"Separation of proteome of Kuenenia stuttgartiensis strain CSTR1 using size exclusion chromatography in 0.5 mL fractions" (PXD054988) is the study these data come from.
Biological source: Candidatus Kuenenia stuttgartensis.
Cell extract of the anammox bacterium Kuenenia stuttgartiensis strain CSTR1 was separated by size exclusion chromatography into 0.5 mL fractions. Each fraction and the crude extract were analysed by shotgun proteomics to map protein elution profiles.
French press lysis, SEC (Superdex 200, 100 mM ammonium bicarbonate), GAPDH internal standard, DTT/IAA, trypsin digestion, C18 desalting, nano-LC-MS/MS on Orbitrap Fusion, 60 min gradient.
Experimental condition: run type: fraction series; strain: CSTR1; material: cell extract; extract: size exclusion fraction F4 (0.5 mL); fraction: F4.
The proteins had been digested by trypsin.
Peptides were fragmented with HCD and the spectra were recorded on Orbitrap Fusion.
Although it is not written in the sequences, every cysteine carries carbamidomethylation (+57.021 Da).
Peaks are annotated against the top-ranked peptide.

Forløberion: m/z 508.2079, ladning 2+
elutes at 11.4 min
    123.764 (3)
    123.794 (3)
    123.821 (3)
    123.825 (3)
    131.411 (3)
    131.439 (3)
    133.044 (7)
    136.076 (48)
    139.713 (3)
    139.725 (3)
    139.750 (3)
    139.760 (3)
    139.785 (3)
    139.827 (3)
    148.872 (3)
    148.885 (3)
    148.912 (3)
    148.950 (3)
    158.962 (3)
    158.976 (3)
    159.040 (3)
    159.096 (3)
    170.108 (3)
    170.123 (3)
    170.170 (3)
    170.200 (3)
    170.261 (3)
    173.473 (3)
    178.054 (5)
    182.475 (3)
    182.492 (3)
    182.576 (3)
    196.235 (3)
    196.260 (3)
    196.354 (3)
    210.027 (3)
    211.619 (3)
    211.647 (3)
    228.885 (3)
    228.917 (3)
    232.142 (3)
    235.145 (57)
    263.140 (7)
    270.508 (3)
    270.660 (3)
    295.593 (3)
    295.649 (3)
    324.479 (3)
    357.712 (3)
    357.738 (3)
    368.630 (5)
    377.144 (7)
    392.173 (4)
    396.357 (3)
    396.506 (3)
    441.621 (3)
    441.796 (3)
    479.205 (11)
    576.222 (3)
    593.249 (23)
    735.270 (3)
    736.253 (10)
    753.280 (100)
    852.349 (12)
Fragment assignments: 753.280 y6+ | 235.145 a2+ | 136.076 immonium Y | 593.249 y5+ | 852.349 y7+ | 479.205 y4+ | 736.253 y6-NH3+ | 133.044 immonium C(cam) | 377.144 y6++ | 263.140 b2+ | 368.630 y6-NH3++ | 392.173 y3+ | 576.222 y5-NH3+ | 232.142 y2+ | 735.270 y6-H2O+
Shortlist:
1. YVCNSCGR	99%
Modifications: only the fixed ones | Theoretical neutral mass: 1014.4011 Da | Precursor error: +0.1 ppm | Intensity explained: 68% | Protein: Uncharacterized protein (KsCSTR_32730, Q1Q4L1) | Taxon: Kuenenia stuttgartiensis | Precursor neutral mass: 1014.401 Da | Order taken from the database: G7-R8